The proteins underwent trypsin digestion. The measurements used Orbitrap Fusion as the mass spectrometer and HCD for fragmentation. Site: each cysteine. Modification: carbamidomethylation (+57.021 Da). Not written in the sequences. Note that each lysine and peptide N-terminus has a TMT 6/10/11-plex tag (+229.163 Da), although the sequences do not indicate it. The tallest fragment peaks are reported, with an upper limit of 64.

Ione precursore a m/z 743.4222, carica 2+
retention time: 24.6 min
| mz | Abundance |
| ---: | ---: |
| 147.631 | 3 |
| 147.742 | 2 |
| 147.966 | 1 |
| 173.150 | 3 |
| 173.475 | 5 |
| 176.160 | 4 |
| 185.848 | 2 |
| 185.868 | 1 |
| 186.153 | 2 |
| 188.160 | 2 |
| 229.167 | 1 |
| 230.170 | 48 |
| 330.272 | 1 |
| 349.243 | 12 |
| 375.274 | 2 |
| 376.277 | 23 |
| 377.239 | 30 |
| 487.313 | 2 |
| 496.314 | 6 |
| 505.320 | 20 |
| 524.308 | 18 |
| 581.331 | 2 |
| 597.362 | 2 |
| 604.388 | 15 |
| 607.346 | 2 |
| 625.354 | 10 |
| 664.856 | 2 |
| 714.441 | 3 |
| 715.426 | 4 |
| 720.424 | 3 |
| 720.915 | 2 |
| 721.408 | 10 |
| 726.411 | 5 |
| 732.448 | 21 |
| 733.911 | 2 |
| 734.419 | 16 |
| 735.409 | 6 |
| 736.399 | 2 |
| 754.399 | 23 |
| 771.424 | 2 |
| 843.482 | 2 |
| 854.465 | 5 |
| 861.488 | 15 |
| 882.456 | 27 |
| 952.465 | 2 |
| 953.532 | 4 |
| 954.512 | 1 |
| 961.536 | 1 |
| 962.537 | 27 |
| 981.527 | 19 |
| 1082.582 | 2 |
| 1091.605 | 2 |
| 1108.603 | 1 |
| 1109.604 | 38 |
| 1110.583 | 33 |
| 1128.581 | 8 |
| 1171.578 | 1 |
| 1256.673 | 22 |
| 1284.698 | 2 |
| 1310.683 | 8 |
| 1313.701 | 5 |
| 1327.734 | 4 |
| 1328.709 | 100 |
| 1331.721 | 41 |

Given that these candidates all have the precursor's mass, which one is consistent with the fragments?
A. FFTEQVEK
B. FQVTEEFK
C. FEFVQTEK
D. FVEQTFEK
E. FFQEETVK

The answer is A. The counts of b and y ions that match are 13 for A, 5 for B, 7 for C, 6 for D and 6 for E.

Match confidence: 99%
Labelled peaks:
376.277	y1
505.320	y2
604.388	y3
732.448	y4
861.488	y5
962.537	y6
1109.604	y7
377.239	b1
524.308	b2
625.354	b3
754.399	b4
882.456	b5
981.527	b6
487.313	y2-H2O
714.441	y4-H2O
715.426	y4-NH3
843.482	y5-H2O
1091.605	y7-H2O
607.346	b3-H2O
349.243	a1
496.314	a2
597.362	a3
854.465	a5
953.532	a6
734.419	precursor-H2O 2+
230.170	intact tag